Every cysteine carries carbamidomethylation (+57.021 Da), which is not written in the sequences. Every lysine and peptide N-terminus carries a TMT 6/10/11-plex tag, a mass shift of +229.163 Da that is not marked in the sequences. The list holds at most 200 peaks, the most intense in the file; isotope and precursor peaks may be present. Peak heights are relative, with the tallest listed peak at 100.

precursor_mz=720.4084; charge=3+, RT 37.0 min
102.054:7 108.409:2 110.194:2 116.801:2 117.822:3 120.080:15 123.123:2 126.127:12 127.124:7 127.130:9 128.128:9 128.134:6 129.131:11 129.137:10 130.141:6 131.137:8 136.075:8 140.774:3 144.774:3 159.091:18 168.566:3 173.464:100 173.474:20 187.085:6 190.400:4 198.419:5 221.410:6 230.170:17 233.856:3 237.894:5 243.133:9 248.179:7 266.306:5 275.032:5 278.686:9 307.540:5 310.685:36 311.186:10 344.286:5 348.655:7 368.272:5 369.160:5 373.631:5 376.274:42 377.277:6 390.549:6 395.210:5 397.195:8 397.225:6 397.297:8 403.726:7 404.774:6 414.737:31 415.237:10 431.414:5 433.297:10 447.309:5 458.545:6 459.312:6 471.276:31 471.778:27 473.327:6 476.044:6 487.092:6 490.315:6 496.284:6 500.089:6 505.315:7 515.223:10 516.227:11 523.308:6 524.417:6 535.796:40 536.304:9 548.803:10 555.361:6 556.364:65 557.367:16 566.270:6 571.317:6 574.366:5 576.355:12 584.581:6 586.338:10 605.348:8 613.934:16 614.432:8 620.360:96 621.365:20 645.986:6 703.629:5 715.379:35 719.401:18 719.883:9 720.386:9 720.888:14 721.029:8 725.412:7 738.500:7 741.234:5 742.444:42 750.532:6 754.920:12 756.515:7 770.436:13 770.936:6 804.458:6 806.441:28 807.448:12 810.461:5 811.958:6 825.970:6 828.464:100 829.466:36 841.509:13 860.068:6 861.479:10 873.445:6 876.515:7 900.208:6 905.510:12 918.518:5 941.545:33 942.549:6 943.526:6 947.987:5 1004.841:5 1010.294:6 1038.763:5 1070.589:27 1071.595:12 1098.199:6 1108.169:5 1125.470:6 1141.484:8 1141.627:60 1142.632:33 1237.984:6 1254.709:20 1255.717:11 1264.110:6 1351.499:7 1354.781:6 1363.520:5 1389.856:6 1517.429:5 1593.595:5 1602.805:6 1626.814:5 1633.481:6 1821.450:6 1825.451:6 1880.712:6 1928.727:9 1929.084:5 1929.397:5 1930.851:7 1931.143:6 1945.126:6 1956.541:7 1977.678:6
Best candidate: QIDELIEAIVWPM(+15.99)K [very high]
Modifications: oxidation on M13 | Molecular formula: C94[13C]8H165N19[15N]2O27S | Calculated monoisotopic mass: 2158.2114 Da | Precursor mass error: -3.7 ppm | Matched intensity: 49% | Backbone bonds with an ion: 11 of 13 | Protein: 26S proteasome regulatory subunit 6A (CTHT_0034780, G0S6F9) | Neutral mass: 2158.203 Da | Stretches of unproven order: Q1-D3
Identified fragments: immonium E 102.054, reporter ion 126.127, reporter ion 127.124, reporter ion 127.130, reporter ion 128.128, reporter ion 128.134, reporter ion 129.131, reporter ion 129.137, reporter ion 130.141, reporter ion 131.137, immonium W 159.091, intact tag 230.170, y3-CH4SO++ 278.686, y3++ 310.685, y3++ 13C 311.186, y1 376.274, y1 13C 377.277, y4-NH3++ 395.210, y4++ 403.726, y2-CH4SO 459.312, y2 523.308, y3-CH4SO 556.364, y3-CH4SO 13C 557.367, b3 586.338, y3 620.360, y3 13C 621.365, b4 715.379, y4-CH4SO 742.444, y4 806.441, y4 13C 807.448, b5-H2O 810.461, b5 828.464, b5 13C 829.466, y5-CH4SO 841.509, y5 905.510, b6 941.545, b6 13C 942.549, b7 1070.589, b7 13C 1071.595, b8 1141.627, b8 13C 1142.632, b9 1254.709, b9 13C 1255.717

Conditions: In terms of species, the sample is from Thermochaetoides thermophila. The sample: strain: CGMCC 3.17990; material: mycelium; medium: CCM medium; time: 3 days growth; temperature: 30, 50 and 55 °C mixed in one TMT set; fraction: 10. The proteins were cleaved with trypsin. Fragmentation by HCD; spectra measured on Q Exactive Plus.